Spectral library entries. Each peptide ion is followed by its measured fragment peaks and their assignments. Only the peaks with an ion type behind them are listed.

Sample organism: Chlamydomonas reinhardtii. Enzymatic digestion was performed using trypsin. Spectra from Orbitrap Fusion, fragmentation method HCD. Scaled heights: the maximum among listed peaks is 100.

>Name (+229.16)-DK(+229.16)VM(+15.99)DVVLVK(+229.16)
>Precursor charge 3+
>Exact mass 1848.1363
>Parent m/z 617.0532
m/z;Intensität;Zuordnung
230.171;7.05;whole tag
345.199;2.62;b1
351.733;1.82;b2^2
376.276;9.05;y1
401.266;2.31;b3^2
442.785;1.04;y6-NH3^2
474.783;2.21;b4^2
475.346;9.59;y2
532.297;15.22;b5^2
581.832;7.84;b6^2
588.430;13.61;y3
595.721;100.00;p-CH4SO^3
611.049;1.90;p-H2O^3
611.383;2.96;p-NH3^3
631.365;7.95;b7^2
687.498;8.95;y4
687.910;4.60;b8^2
720.984;2.28;y9-CH4SO^2
721.488;2.44;y9-CH4SO^2 isotope
737.447;1.50;b9^2
752.978;1.69;y9^2
786.567;9.67;y5
901.597;2.81;y6
984.631;1.53;y7-CH4SO
END
Chance of being right: 0.99

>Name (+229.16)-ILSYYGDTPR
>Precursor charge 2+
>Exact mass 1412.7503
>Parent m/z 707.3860
m/z;Intensität;Zuordnung
136.076;10.42;imm Y
158.093;5.68;y1-NH3
175.119;21.49;y1
230.171;54.01;whole tag
255.145;32.62;y2-NH3
272.172;16.63;y2
315.260;30.95;a1
343.254;47.89;b1
356.194;4.43;y3-NH3
373.220;77.66;y3
456.339;24.98;b2
525.360;3.70;b3-H2O
543.372;19.57;b3
545.270;4.36;y5
688.424;6.84;b4-H2O
698.380;25.48;p-H2O^2
841.502;4.67;a5
869.501;16.16;b5
871.395;12.77;y7
926.519;7.33;b6
958.427;32.92;y8
1041.548;100.00;b7
1071.512;60.62;y9
1114.594;4.74;a8
1142.598;20.02;b8
END
Chance of being right: 0.99

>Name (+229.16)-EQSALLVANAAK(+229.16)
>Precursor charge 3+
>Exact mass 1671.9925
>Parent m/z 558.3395
m/z;Intensität;Zuordnung
158.092;3.29;internal AN-CO
186.087;7.53;internal AN
230.171;12.80;whole tag
285.154;3.00;internal VAN
376.276;50.14;y1
447.313;55.57;y2
518.351;24.91;y3
574.306;6.05;b3
615.368;9.91;y4-NH3
627.331;4.02;b4-H2O
632.394;39.21;y4
645.342;40.97;b4
686.405;33.65;y5-NH3
703.430;40.23;y5
730.426;5.64;a5
758.427;100.00;b5
785.467;8.08;y6-NH3
802.503;7.76;y6
871.510;84.95;b6
970.580;12.34;b7
1041.611;5.22;b8
END
Chance of being right: 0.99